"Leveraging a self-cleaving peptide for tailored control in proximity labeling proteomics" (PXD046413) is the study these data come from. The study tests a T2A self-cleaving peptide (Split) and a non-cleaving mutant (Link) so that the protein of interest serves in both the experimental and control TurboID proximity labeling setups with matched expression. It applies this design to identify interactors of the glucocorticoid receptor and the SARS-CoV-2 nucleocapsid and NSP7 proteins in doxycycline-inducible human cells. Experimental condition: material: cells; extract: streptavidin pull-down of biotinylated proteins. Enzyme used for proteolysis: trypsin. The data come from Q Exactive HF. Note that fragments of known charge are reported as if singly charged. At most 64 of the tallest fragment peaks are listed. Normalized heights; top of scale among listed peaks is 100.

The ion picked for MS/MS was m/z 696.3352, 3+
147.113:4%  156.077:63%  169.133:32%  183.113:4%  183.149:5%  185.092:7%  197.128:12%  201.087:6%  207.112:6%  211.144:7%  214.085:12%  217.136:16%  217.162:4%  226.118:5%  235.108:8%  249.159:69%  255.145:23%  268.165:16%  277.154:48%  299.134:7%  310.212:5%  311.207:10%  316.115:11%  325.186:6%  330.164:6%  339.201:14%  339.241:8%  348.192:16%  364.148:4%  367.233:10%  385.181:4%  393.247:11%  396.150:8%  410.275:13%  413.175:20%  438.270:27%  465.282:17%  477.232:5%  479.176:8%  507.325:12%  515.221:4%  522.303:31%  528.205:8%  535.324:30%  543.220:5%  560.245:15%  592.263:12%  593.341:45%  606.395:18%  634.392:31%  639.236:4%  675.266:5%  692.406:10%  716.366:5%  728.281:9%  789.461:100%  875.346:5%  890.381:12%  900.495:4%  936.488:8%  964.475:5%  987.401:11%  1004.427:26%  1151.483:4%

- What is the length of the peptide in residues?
  The peptide has 19 residues.

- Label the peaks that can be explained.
  y1	156.08
y2	255.15
y4	465.28
y5	522.30
y6	593.34
y7	692.41
y8	789.46
y9	936.49
b2	277.15
b3	348.19
b4	477.23
b5	592.26
b8	890.38
b9	1004.43
b9-NH3	987.40
a2	249.16
internal PV-CO	169.13
internal PL-CO	183.15
internal PS	185.09
internal PV	197.13
internal AE	201.09
internal YA-CO	207.11
internal PL	211.14
internal AGP	226.12
internal YA	235.11
internal PVA	268.17
internal PSN	299.13
internal PLV	310.21
internal AED	316.12
internal PVAG	325.19
internal AGPL	339.20
internal YAE	364.15
internal GPLV	367.23
internal PSNN	413.18
internal YAED	479.18
internal PVAGPL	535.32
internal PSNNF	560.25

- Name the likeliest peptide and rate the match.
  1. IYAEDPSNNFM(+15.99)PVAGPLVH (confident)

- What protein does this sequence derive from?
  Methylcrotonoyl-CoA carboxylase subunit alpha, mitochondrial (MCCC1, Q96RQ3), residues 386 to 404.

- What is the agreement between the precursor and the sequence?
  Error +0.4 ppm vs. calculated m/z 696.3349.

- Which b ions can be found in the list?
  b2, b3, b4, b5, b8 and b9.

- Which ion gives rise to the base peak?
  Ion: y8. m/z: 789.461. Corresponds to the last 8 residues (PVAGPLVH), charge 1+.